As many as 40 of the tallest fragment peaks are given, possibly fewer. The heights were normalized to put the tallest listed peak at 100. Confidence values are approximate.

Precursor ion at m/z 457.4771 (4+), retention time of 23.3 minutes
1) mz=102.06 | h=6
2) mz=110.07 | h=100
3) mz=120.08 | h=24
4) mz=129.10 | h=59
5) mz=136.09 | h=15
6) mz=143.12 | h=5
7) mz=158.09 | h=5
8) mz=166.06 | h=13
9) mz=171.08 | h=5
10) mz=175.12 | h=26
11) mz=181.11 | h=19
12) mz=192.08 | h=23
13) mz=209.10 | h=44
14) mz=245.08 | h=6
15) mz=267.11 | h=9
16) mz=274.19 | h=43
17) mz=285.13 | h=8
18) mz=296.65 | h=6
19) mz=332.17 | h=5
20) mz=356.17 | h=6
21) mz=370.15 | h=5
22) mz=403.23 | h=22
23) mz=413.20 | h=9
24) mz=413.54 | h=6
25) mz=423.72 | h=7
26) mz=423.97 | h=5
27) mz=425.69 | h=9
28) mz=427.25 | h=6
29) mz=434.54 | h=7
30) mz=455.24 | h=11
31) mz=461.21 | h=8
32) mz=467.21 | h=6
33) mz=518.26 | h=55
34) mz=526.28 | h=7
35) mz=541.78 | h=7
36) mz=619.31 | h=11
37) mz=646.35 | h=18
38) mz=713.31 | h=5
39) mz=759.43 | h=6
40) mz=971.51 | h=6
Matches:
#1 AHFGIHEEM(ox)LKDEVR: 0.99
Modified residues: oxidation on M9; Formula: C79H123N23O25S; Precursor error: +0.6 ppm; Cleavages seen: 11 of 14; Neutral mass: 1825.879 Da; Order taken from the database: A1-H2, G4-I5
What each peak is: 175.12 -> y1+ | 274.19 -> y2+ | 403.23 -> y3+ | 518.26 -> y4+ | 646.35 -> y5+ | 759.43 -> y6+ | 434.54 -> y10+++ | 209.10 -> b2+ | 356.17 -> b3+ | 526.28 -> b5+ | 332.17 -> b6++ | 461.21 -> b8++ | 158.09 -> y1-NH3+ | 971.51 -> y8-CH4SO+ | 181.11 -> a2+ | 245.08 -> int DE | 267.11 -> int HE | 285.13 -> int HF | 455.24 -> int HFGI | 102.06 -> immonium E | 110.07 -> immonium H | 120.08 -> immonium F

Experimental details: Material from Homo sapiens was analysed. Sample conditions: material: primary fibroblasts; treatment: interleukin 1-beta; extract: cytoplasmic fraction; method: Q Exactive, data-dependent, label-free. Fragmentation = HCD.